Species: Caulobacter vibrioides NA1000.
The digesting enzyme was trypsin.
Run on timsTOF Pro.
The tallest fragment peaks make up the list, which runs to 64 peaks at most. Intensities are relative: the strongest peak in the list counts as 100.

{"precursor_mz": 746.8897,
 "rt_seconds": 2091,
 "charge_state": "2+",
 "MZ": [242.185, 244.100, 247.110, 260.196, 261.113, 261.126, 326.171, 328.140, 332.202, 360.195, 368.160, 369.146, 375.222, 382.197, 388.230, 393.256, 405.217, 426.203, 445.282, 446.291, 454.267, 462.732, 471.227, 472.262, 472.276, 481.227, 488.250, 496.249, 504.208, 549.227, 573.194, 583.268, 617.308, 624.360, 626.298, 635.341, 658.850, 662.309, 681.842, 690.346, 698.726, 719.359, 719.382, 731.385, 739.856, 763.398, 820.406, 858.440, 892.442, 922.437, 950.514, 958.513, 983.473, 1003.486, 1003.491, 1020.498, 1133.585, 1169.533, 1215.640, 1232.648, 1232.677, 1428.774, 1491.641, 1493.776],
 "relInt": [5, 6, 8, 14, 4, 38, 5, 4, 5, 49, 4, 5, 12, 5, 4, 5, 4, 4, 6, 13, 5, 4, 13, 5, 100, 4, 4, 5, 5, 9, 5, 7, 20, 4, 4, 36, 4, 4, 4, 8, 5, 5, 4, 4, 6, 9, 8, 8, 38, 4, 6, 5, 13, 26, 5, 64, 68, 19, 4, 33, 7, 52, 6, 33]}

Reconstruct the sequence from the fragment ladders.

Neutral mass 1491.765 Da (precursor m/z 746.8897, 2+).

y ladder (C-terminus first), start = water + proton (19.018):
y2 260.196: +241.178 = a gap (could be K + L/I, in either order)
y3 375.222: +115.026 = D
y4 472.276: +97.054 = P
y5 635.341: +163.065 = Y
y6 763.398: +128.057 = Q
y7 892.442: +129.044 = E
y8 1020.498: +128.056 = Q
y9 1133.585: +113.087 = L/I
y10 1232.648: +99.063 = V
Delta mass, final y ion to intact peptide (MH+): 260.12 = a gap (could be L/I + M(+15.99), or P + Y, in either order)

Reading the b ions from the N-terminus, with a proton (1.007) as the start:
b2 261.126: +260.119 = a gap (could be L/I + M(+15.99), or P + Y, in either order)
b3 360.195: +99.069 = V
b 858.440: +498.245 = a gap, not read here

From these steps alone: <260.119>VLQEQYPD<241.178>. L = Leu or Ile.

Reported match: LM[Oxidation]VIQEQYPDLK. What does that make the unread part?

260.119 Da is LM[Oxidation], whose residues add up to 260.119.
241.178 Da is LK, whose residues add up to 241.179.
The whole peptide comes to 1491.764 Da, against 1491.765 measured.

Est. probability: 99%
Labelled peaks: 242.185: y2-H2O | 247.110: int(M[Oxidation]V) | 260.196: y2 | 261.126: b2 | 326.171: int(PDL) | 332.202: a3 | 360.195: b3 | 375.222: y3 | 382.197: y6++ | 454.267: y4-H2O | 472.276: y4 | 488.250: int(M[Oxidation]VIQ) | 504.208: int(QYPD) | 549.227: int(QEQY) | 635.341: y5 | 681.842: y11-NH3++ | 690.346: y11++ | 763.398: y6 | 858.440: b7 | 892.442: y7 | 1003.491: b8-H2O | 1020.498: y8 | 1133.585: y9 | 1232.648: y10